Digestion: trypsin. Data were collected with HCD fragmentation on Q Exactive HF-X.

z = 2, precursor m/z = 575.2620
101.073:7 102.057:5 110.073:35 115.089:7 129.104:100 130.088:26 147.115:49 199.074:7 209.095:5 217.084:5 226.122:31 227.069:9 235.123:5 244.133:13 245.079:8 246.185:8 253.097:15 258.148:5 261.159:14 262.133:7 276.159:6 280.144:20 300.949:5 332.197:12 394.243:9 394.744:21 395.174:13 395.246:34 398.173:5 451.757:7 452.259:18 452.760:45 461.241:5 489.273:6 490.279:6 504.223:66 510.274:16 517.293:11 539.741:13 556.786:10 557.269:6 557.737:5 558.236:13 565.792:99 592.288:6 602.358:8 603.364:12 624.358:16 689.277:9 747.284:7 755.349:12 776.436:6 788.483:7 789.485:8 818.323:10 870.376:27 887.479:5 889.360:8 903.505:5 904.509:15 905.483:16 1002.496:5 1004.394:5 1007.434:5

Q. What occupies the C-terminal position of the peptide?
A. Lysine (K)

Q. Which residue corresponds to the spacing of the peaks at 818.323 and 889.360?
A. The residue matching the gap of 71.037 is alanine (A), residue mass 71.037.

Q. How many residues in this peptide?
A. It has 10 residues.

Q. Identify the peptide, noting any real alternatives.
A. AAHDYMEANK, probability 0.99

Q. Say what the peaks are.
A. 129.104 y1-H2O | 504.223 y8^2+ | 147.115 y1 | 110.073 immonium H | 870.376 y7 | 130.088 y1-NH3 | 280.144 b3 | 261.159 y2 | 244.133 y2-NH3 | 558.236 b5 | 539.741 y9^2+ | 395.174 b4 | 755.349 y6 | 332.197 y3 | 818.323 b7 | 689.277 b6 | 889.360 b8 | 262.133 b3-H2O | 115.089 a2 | 592.288 y5 | 461.241 y4 | 1007.434 y8 | 102.057 immonium E

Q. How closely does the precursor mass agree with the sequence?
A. The theoretical m/z is 575.2533, which gives an error of +15.1 ppm.

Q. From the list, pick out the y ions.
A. y1, y2, y3, y4, y5, y6, y7, y8 and y9.

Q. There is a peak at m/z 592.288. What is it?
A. Ion y5 is the peak at m/z 592.288: the last 5 residues (MEANK), charge 1+.

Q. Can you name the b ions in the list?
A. b3, b4, b5, b6, b7 and b8.